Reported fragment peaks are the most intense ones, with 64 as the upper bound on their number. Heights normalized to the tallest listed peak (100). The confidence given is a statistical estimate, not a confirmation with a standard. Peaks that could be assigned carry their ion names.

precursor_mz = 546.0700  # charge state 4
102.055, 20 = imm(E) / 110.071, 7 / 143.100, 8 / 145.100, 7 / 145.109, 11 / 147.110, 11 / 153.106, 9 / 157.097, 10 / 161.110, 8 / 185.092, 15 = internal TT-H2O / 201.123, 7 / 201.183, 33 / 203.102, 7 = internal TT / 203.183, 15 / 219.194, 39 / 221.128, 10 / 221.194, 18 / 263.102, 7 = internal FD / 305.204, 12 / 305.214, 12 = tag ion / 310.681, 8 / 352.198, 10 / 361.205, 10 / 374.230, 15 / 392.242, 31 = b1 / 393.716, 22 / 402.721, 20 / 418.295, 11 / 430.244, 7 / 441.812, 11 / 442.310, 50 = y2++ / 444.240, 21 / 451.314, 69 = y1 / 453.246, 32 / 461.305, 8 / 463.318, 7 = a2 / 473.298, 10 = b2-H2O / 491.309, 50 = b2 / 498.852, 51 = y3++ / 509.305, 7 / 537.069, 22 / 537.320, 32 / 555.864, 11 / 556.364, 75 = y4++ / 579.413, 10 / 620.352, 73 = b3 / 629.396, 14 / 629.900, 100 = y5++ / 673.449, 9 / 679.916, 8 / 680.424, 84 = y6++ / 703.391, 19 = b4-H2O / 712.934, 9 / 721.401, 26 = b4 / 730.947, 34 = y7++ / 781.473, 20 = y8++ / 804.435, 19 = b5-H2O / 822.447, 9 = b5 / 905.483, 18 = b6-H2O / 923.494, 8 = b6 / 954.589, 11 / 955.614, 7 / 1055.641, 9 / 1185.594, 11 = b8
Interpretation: (+304.21)-SVETTTFDLK(+304.21)K(+304.21) (confidence 0.99)
PTMs: an iTRAQ 8-plex tag on the N-terminus, an iTRAQ 8-plex tag on K10 and an iTRAQ 8-plex tag on K11 | Explained intensity: 61% | Cleavages seen: 10 of 10

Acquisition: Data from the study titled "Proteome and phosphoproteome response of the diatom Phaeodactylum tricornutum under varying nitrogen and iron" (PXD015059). Material from Phaeodactylum tricornutum was analysed. Experimental condition: material: cells; fraction: fraction 4. Data acquired on LTQ Orbitrap Velos.